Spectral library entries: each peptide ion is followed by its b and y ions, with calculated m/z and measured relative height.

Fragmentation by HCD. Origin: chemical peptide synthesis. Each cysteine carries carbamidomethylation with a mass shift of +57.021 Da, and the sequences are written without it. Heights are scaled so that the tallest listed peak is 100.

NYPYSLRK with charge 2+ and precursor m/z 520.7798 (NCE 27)
147.113	1	y1
278.114	22	b2
375.166	3	b3
382.227	82	y6++
463.758	10	y7++
503.330	5	y4
666.393	7	y5
763.446	100	y6

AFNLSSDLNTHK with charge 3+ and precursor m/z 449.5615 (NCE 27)
147.113	5	y1
219.113	32	b2
284.172	9	y2
306.677	6	y5++
333.156	13	b3
364.190	4	y6++
385.219	6	y3
407.706	10	y7++
451.222	35	y8++
499.262	17	y4
507.764	26	y9++
564.786	28	y10++
612.346	14	y5
638.320	7	y11++
727.373	17	y6
814.405	39	y7
901.437	100	y8
1014.521	5	y9

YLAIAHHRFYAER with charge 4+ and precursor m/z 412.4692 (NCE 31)
175.119	15	y1
277.155	3	b2
326.835	2	y7+++
372.521	19	y8+++
375.199	2	y3
396.200	17	y9+++
421.219	7	y6++
433.895	14	y10+++
457.574	24	y11+++
461.276	1	b4
489.749	41	y7++
495.269	6	y12+++
538.262	3	y4
558.278	34	y8++
593.797	100	y9++
650.339	39	y10++
685.330	5	y5
685.857	28	y11++

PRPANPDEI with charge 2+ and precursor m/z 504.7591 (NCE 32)
132.102	14	y1
254.161	25	b2
268.651	7	b5++
317.177	4	b6++
374.690	26	b7++
376.171	1	y3
422.251	8	b4
439.212	16	b8++
473.224	10	y4
536.294	100	b5
748.374	55	b7
755.357	2	y7
877.416	29	b8

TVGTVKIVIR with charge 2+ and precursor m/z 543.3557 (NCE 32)
175.119	19	y1
201.123	40	b2
258.145	9	b3
288.203	5	y2
314.729	5	y5++
359.193	7	b4
364.263	5	y6++
387.271	9	y3
414.787	7	y7++
443.298	86	y8++
492.832	26	y9++
500.355	23	y4
628.450	42	y5
727.519	23	y6
828.567	9	y7
885.588	100	y8

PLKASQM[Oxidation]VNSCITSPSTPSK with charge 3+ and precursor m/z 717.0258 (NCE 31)
147.113	8	y1
211.144	10	b2
234.145	7	y2
260.142	6	y5++
308.669	11	y6++
313.187	7	b6++
331.198	52	y3
339.239	8	b3
352.185	1	y7++
386.705	12	b7++
410.276	6	b4
432.245	7	y4
436.239	9	b8++
493.260	10	b9++
519.277	6	y5
536.776	18	b10++
539.266	2	y10++
616.330	57	y6
616.792	8	b11++
625.367	6	b6
703.362	40	y7
772.402	10	b7
804.410	100	y8
871.471	11	b8
917.494	28	y9
969.967	2	y18++
985.514	9	b9
1072.546	7	b10
1077.525	12	y10
1164.557	16	y11
1232.576	2	b11
1278.599	9	y12